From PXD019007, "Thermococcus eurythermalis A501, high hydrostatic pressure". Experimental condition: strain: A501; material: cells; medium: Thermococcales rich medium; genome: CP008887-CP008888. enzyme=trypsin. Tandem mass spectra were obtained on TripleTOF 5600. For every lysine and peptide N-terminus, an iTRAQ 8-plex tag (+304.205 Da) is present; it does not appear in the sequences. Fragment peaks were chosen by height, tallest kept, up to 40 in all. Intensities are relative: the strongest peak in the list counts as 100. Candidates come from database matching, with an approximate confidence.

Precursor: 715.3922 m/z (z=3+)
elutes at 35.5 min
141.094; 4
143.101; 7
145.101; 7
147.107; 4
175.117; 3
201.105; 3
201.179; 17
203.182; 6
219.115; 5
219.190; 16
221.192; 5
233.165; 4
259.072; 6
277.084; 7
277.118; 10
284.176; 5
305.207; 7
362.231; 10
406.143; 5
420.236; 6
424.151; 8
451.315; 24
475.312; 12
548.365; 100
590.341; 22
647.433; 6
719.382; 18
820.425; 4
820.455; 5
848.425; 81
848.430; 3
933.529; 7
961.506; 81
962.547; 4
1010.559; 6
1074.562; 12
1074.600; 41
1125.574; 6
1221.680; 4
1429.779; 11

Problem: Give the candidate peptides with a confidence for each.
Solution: {"GIDEELLFEM[Oxidation]VPK": "99%"}

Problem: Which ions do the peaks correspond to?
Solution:
259.072 → int EM[Oxidation]-H2O
277.084 → int EM[Oxidation]
277.118 → int FE
362.231 → b1
406.143 → int FEM[Oxidation]-H2O
424.151 → int FEM[Oxidation]
451.315 → y1
475.312 → b2
548.365 → y2
590.341 → b3
647.433 → y3
719.382 → b4
820.425 → a5
848.430 → b5
961.506 → b6
1074.600 → b7